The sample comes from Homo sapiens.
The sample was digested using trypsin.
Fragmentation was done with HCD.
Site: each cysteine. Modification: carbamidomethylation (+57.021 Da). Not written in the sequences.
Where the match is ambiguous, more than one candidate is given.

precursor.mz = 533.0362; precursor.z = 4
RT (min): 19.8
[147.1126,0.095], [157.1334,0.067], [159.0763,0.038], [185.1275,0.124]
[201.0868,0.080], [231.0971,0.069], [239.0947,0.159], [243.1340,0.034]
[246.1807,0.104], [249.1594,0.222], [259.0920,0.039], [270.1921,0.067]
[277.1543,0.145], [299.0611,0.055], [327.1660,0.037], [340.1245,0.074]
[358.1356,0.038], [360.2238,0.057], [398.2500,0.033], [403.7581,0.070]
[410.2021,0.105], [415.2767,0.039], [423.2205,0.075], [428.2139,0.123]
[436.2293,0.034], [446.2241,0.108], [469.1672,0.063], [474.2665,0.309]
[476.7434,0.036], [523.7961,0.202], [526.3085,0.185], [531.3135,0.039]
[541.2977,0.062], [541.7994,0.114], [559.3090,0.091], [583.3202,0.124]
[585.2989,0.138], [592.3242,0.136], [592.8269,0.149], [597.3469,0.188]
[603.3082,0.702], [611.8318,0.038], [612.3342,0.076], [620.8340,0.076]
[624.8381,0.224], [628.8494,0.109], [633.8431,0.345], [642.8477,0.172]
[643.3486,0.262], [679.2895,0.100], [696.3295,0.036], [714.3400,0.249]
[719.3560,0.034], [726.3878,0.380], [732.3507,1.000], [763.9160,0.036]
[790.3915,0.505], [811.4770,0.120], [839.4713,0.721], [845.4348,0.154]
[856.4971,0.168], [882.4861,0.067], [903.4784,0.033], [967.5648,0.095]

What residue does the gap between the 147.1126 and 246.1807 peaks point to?
gap=99.0681; residue=valine (V); residue mass=99.0684

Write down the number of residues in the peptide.
A total of 18 residues.

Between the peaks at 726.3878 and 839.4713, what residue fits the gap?
A gap of 113.0835 fits leucine or isoleucine (L/I), residue mass 113.0841.

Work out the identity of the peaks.
y1 +K 147.1126, y2 +V 246.1807, y3 +N 360.2238, y4 +N 474.2665, y5 +E 603.3082, y6 +E 732.3507, y7 +L 845.4348, y7++ 423.2205, b2 +LR 270.1921, b3 +Q 398.2500, b4 +Q 526.3085, b5 +A 597.3469, b6 +E 726.3878, b7 +I 839.4713, b8 +K 967.5648, b9++ +D 541.7994, b10++ +T 592.3242, b11++ +T 642.8477, b13++ +LE 763.9160, y5-H2O 585.2989, y6-H2O 714.3400, b10-H2O++ 583.3202, b11-H2O++ 633.8431, a7 811.4770, int. AE 201.0868, int. EE-CO 231.0971, int. EI 243.1340, int. EE 259.0920, int. ENN-H2O 340.1245, int. ENN 358.1356, int. KDTT 446.2241, b10++ 13C 592.8269, b11++ 13C 643.3486

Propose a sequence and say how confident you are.
1. LRQQAEIKDTTLEENNVK 99%

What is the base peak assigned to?
The peak at m/z 732.3507 is the ion y6, which here means the last 6 residues (EENNVK), charge 1+.

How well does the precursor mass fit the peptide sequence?
The theoretical m/z is 533.0354, which gives an error of +1.5 ppm.